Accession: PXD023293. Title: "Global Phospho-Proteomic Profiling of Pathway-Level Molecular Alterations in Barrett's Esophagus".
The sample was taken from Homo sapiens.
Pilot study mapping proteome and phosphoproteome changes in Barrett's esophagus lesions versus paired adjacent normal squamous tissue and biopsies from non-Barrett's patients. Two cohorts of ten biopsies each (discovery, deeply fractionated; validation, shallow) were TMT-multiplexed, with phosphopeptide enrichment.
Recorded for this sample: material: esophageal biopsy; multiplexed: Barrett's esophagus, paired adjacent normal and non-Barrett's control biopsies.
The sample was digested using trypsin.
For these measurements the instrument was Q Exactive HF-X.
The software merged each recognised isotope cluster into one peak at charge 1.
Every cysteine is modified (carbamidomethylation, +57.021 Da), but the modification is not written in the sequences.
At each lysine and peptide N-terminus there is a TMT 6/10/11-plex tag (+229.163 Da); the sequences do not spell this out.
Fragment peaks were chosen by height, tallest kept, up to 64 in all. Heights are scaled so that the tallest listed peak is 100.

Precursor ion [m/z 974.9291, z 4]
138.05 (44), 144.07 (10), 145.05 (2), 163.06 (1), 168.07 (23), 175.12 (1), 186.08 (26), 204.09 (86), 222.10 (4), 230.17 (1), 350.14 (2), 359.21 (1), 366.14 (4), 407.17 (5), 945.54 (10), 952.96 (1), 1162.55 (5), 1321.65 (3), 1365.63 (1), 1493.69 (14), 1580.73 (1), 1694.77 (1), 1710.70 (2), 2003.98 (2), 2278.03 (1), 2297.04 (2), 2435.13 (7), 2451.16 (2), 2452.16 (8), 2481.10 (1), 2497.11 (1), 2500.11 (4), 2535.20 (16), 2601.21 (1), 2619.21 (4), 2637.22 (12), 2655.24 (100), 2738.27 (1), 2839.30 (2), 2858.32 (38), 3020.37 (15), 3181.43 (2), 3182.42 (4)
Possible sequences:
1. EGGKDSCEGDSGGPLVCNR with an N-glycan of about 1445 Da, composition not settled [strong, 90%]
Peak labels: y1 175.12; b1 359.21; b5 945.54; b8 1321.65; b10 1493.69; b11 1580.73; b13 1694.77; b15²⁺ 952.96; b16 2003.98; b18 2278.03; HexNAc fragment 138.05; HexNAc fragment 144.07; HexNAc-2H2O 168.07; HexNAc-H2O 186.08; HexNAc 204.09; HexHexNAc 366.14; Y0 2452.16; Y1 2655.24; Y2 2858.32; Y3 3020.37; Y4 3182.42; intact tag 230.17